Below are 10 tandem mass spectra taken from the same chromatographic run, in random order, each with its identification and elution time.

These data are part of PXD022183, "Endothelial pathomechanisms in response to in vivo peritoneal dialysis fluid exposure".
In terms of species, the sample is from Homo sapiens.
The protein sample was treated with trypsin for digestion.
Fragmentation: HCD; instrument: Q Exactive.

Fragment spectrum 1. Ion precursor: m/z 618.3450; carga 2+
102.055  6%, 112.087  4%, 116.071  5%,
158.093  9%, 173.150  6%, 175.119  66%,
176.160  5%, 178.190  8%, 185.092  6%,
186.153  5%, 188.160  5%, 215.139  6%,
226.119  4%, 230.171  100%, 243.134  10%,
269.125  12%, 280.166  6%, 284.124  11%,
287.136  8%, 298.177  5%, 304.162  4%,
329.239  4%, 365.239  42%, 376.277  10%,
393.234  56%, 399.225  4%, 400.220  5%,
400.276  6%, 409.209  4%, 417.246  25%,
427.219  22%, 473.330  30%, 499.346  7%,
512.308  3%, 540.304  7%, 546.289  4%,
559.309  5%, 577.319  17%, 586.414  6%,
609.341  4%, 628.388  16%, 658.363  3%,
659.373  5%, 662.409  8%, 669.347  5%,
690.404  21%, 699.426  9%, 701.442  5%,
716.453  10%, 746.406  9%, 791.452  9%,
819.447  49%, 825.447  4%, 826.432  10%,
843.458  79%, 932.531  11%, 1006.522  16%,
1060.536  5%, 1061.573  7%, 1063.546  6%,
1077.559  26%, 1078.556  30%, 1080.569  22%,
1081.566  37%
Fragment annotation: 175.119: y1, 304.162: y2, 417.246: y3, 546.289: y4, 659.373: y5, 746.406: y6, 843.458: y7, 393.234: b1, 577.319: b3, 690.404: b4, 819.447: b5, 932.531: b6, 1061.573: b7, 158.093: y1-NH3, 287.136: y2-NH3, 400.220: y3-NH3, 825.447: y7-H2O, 826.432: y7-NH3, 559.309: b3-H2O, 365.239: a1, 662.409: a4, 791.452: a5, 609.341: precursor-H2O 2+, 185.092: PS internal, 215.139: LE-CO internal, 243.134: LE internal, 280.166: PSL-H2O internal, 298.177: PSL internal, 427.219: PSLE internal, 540.304: PSLEL internal, 669.347: PSLELE internal, 102.055: Imm-E, 112.087: Imm-R-NH3, 230.171: cleaved tag
Sequences that fit:
- [+229.1629]-YPSLELER (confidence 99%)
RT (min): 71.2

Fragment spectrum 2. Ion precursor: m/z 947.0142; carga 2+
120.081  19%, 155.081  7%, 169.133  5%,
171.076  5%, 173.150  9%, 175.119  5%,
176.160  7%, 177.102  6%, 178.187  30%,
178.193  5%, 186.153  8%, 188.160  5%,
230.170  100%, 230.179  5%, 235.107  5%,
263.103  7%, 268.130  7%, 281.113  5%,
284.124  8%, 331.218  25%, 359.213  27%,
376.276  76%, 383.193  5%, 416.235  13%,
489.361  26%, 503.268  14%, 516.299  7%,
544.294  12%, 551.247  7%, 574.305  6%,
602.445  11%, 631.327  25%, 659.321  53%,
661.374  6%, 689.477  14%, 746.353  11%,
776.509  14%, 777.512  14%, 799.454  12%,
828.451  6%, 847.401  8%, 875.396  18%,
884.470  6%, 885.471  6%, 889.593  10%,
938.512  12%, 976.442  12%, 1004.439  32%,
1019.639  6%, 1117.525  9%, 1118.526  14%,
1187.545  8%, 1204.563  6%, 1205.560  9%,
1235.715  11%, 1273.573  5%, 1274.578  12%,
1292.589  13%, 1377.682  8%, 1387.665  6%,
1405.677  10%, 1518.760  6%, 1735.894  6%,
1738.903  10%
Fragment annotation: 376.276: y1, 489.361: y2, 602.445: y3, 689.477: y4, 776.509: y5, 889.593: y6, 359.213: b1, 416.235: b2, 544.294: b3, 659.321: b4, 746.353: b5, 875.396: b6, 1004.439: b7, 1117.525: b8, 1204.563: b9, 1273.573: b10-H2O, 331.218: a1, 516.299: a3, 631.327: a4, 847.401: a6, 976.442: a7, 230.170: cleaved tag
Sequences that fit:
- [+229.1629]-EGQDSEELSSLIK[+229.1629] (confidence 99%)
RT (min): 82.9

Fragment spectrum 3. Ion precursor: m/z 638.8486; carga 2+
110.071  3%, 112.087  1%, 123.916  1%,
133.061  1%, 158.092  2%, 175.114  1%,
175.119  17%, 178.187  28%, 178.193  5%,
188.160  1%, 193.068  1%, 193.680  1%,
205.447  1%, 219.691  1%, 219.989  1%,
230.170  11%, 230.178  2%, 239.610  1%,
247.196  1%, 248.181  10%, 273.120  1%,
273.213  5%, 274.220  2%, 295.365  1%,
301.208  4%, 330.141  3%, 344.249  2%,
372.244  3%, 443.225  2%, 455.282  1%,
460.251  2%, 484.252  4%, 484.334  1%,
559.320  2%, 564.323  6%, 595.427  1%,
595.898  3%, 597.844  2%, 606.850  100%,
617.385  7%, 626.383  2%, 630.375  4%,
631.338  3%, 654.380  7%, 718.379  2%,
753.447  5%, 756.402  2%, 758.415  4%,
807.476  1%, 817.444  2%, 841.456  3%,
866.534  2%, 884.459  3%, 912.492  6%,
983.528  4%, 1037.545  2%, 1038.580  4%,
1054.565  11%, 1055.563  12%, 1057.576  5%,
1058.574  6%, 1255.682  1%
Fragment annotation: 175.119: y1, 460.251: y4, 559.320: y5, 758.415: y7, 301.208: b1, 372.244: b2, 718.379: b5, 817.444: b6, 158.092: y1-NH3, 273.120: y2-NH3, 330.141: y3-NH3, 443.225: y4-NH3, 841.456: y8-CH4SO, 912.492: y9-CH4SO, 455.282: b3-CH4SO, 654.380: b5-CH4SO, 753.447: b6-CH4SO, 866.534: b7-CH4SO, 1038.580: b9-CH4SO, 273.213: a1, 344.249: a2, 606.850: precursor-CH4SO 2+, 112.087: Imm-R-NH3, 230.170: cleaved tag
Sequences that fit:
- [+229.1629]-AAM[+15.9949]AQVIGDR (confidence 99%)
RT (min): 41.5

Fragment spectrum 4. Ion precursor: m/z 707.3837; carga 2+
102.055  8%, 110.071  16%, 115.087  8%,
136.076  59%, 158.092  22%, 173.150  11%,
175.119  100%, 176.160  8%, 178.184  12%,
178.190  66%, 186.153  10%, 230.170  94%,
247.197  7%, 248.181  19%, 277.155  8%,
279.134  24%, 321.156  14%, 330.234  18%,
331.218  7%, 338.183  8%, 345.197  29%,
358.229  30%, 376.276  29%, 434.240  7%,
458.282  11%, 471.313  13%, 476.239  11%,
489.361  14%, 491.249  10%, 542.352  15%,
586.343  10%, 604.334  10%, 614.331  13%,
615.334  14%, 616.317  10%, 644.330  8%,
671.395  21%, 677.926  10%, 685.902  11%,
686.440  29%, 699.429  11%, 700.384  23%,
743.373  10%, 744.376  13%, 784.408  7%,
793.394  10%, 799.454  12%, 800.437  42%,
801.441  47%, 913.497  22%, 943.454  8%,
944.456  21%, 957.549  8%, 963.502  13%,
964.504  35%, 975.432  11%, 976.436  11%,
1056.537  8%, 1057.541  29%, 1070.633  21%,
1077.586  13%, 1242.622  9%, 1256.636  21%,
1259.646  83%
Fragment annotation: 175.119: y1, 338.183: y2, 614.331: y4, 743.373: y5, 943.454: y7, 1056.537: y8, 358.229: b1, 471.313: b2, 542.352: b3, 671.395: b4, 800.437: b5, 963.502: b6, 158.092: y1-NH3, 321.156: y2-NH3, 434.240: y3-NH3, 330.234: a1, 102.055: Imm-E, 136.076: Imm-Y, 230.170: cleaved tag
Sequences that fit:
- [+229.1629]-QLAEEYLYR (confidence 99%)
Likely also present: [+229.1629]-DLQNVNITLR (2+), giving 458.282: b2, 586.343: b3, 700.384: b4, 799.454: b5, 913.497: b6, 957.549: y8, 1070.633: y9
RT (min): 74.8

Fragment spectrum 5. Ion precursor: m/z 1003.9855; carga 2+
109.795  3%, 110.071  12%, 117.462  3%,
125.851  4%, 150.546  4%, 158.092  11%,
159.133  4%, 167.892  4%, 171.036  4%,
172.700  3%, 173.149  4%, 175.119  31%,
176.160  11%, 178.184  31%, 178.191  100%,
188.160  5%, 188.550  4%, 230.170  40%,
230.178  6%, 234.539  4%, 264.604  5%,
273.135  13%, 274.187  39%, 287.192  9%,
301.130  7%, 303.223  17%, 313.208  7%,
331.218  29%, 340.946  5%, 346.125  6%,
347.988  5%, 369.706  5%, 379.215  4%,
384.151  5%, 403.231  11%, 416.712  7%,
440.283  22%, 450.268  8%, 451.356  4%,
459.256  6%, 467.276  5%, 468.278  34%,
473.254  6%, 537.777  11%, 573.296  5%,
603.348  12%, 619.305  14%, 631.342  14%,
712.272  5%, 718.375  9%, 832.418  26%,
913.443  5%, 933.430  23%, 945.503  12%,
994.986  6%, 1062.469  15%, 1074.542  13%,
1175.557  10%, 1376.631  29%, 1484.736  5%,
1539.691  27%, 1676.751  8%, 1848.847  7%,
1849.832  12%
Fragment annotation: 175.119: y1, 274.187: y2, 403.231: y3, 619.305: y5, 933.430: y8, 1062.469: y9, 1175.557: y10, 1376.631: y12, 1539.691: y13, 1676.751: y14, 331.218: b1, 468.278: b2, 631.342: b3, 718.375: b4, 832.418: b5, 945.503: b6, 1074.542: b7, 537.777: b7 2+, 573.296: b8 2+, 158.092: y1-NH3, 450.268: b2-H2O, 303.223: a1, 440.283: a2, 603.348: a3, 994.986: precursor-H2O 2+, 273.135: HY-CO internal, 301.130: HY internal, 346.125: ESE internal, 110.071: Imm-H, 230.170: cleaved tag
Sequences that fit:
- [+229.1629]-THYSNIEANESEEVR (confidence 99%)
RT (min): 41.6

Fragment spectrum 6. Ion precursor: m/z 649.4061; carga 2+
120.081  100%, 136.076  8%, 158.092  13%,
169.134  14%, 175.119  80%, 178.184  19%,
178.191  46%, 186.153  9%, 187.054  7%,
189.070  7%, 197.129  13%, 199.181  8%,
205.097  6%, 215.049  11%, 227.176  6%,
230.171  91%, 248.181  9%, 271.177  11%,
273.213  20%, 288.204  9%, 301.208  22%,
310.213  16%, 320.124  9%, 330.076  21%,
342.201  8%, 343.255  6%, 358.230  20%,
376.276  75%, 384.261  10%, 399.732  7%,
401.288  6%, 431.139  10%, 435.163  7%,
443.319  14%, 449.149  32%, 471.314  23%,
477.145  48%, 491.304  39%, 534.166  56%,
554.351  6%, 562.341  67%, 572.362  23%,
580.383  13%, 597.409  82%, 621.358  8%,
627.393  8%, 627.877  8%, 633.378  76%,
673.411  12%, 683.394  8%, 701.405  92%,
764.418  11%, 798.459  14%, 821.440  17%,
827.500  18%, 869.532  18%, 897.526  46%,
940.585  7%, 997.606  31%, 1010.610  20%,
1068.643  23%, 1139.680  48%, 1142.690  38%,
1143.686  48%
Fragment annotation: 175.119: y1, 288.204: y2, 401.288: y3, 597.409: y5, 827.500: y7, 940.585: y8, 997.606: y9, 301.208: b1, 358.230: b2, 471.314: b3, 572.362: b4, 701.405: b5, 798.459: b6, 897.526: b7, 1010.610: b8, 158.092: y1-NH3, 271.177: y2-NH3, 384.261: y3-NH3, 580.383: y5-NH3, 554.351: b4-H2O, 683.394: b5-H2O, 273.213: a1, 443.319: a3, 673.411: a5, 869.532: a7, 310.213: PVL internal, 230.171: cleaved tag
Sequences that fit:
- [+229.1629]-AGLTEPVLIR (confidence 99%)
RT (min): 78.5

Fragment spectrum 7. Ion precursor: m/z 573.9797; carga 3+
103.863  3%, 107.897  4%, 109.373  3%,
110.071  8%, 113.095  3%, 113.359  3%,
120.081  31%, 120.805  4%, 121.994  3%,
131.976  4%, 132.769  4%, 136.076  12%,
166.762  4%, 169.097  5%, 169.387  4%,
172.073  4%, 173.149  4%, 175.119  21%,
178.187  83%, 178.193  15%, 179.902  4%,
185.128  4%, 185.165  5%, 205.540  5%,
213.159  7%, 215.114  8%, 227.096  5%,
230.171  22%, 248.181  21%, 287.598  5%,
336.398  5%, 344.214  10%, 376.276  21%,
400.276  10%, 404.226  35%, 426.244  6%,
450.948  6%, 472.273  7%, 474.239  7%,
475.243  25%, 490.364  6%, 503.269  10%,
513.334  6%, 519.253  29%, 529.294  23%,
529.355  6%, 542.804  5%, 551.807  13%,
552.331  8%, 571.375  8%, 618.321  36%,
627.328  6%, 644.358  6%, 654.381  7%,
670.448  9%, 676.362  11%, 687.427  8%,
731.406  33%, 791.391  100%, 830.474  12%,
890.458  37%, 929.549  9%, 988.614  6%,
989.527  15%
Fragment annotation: 175.119: y1, 404.226: y4, 519.253: y5, 618.321: y6, 731.406: y7, 830.474: y8, 929.549: y9, 344.214: b1, 472.273: b2, 529.294: b3, 676.362: b4, 791.391: b5, 890.458: b6, 989.527: b7, 215.114: y2-NH3, 185.165: VL-CO internal, 213.159: VL internal, 120.081: Imm-F, 230.171: cleaved tag
Sequences that fit:
- [+229.1629]-NQGFDVVLVDTAGR (confidence 99%)
RT (min): 85.5

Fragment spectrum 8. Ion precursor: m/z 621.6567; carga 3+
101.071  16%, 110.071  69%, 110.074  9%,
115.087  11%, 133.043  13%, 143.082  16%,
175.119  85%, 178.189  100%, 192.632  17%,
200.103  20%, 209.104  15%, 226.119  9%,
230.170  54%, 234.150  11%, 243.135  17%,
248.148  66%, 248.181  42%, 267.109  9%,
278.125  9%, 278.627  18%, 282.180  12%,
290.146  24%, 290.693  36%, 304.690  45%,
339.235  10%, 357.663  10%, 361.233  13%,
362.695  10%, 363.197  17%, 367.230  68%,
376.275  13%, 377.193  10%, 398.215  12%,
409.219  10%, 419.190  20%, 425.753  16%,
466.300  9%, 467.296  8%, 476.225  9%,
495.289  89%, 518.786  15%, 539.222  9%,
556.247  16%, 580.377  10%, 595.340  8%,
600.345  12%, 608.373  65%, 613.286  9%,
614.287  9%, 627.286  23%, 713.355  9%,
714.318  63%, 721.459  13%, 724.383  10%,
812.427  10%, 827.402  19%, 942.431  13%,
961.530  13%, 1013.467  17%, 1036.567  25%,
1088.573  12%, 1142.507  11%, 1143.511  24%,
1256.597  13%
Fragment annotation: 175.119: y1, 290.146: y2, 419.190: y3, 556.247: y4, 278.627: y4 2+, 627.286: y5, 714.318: y6, 357.663: y6 2+, 827.402: y7, 942.431: y8, 1013.467: y9, 1142.507: y10, 367.230: b1, 495.289: b2, 248.148: b2 2+, 608.373: b3, 304.690: b3 2+, 721.459: b4, 361.233: b4 2+, 425.753: b5 2+, 1036.567: b7, 518.786: b7 2+, 539.222: y4-NH3, 339.235: a1, 467.296: a2, 580.377: a3, 209.104: AH internal, 243.135: LE internal, 267.109: HE internal, 409.219: ISAH internal, 101.071: Imm-Q, 110.071: Imm-H, 230.170: cleaved tag
Sequences that fit:
- [+229.1629]-HQLLEADISAHEDR (confidence 99%)
Likely also present: [+229.1629]-HVEEAQQVVHWDR (3+), giving 466.300: b2, 476.225: y3, 595.340: b3, 613.286: y4, 724.383: b4
RT (min): 51.8

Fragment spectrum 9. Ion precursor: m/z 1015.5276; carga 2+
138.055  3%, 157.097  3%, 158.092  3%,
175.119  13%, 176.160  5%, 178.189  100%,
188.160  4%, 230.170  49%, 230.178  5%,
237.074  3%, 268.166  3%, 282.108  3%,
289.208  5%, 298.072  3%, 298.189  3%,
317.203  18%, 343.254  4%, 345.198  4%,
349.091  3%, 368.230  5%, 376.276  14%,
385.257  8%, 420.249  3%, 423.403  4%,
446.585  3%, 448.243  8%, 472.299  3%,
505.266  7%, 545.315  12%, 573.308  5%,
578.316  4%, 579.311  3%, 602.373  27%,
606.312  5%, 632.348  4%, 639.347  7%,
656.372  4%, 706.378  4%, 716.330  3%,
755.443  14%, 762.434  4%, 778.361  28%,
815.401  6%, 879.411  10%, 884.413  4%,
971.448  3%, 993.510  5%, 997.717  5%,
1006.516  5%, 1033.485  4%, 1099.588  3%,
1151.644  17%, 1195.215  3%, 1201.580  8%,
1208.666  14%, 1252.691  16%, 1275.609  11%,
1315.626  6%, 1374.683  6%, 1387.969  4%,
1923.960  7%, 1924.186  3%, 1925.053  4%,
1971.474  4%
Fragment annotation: 175.119: y1, 385.257: y3, 656.372: y6, 755.443: y7, 1151.644: y11, 1252.691: y12, 317.203: b1, 448.243: b2, 505.266: b3, 606.312: b4, 778.361: b6, 879.411: b7, 1033.485: b9, 1275.609: b11, 1374.683: b12, 158.092: y1-NH3, 368.230: y3-NH3, 639.347: y6-NH3, 289.208: a1, 420.249: a2, 578.316: a4, 1006.516: precursor-H2O 2+, 268.166: PGL internal, 230.170: cleaved tag
Sequences that fit:
- [+229.1629]-SMGTGDTPGLEVPSSPLR (confidence 99%)
RT (min): 77.4

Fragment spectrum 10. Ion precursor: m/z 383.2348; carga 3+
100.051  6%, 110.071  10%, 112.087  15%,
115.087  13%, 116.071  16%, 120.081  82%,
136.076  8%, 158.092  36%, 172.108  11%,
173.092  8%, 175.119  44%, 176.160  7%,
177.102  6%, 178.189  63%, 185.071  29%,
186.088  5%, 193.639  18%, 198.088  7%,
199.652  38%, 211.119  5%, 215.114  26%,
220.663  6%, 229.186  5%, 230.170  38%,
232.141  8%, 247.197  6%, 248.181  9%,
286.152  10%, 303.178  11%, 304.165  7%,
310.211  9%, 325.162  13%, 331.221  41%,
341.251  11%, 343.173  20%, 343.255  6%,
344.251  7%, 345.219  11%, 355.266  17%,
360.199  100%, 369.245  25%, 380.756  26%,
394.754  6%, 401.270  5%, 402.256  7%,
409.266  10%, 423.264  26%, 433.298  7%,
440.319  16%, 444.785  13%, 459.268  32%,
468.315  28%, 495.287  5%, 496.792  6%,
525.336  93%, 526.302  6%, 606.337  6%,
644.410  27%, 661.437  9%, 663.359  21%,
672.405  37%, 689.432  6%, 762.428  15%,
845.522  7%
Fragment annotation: 175.119: y1, 232.141: y2, 303.178: y3, 360.199: y4, 459.268: y5, 606.337: y6, 663.359: y7, 762.428: y8, 193.639: b1 2+, 689.432: b4, 345.219: b4 2+, 394.754: b5 2+, 845.522: b6, 423.264: b6 2+, 158.092: y1-NH3, 215.114: y2-NH3, 286.152: y3-NH3, 343.173: y4-NH3, 468.315: b2-NH3, 525.336: b3-NH3, 672.405: b4-NH3, 661.437: a4, 186.088: GAG internal, 304.165: VGF internal, 112.087: Imm-R-NH3, 120.081: Imm-F, 230.170: cleaved tag
Sequences that fit:
- [+229.1629]-RVGFVGAGR (confidence 99%)
RT (min): 44.9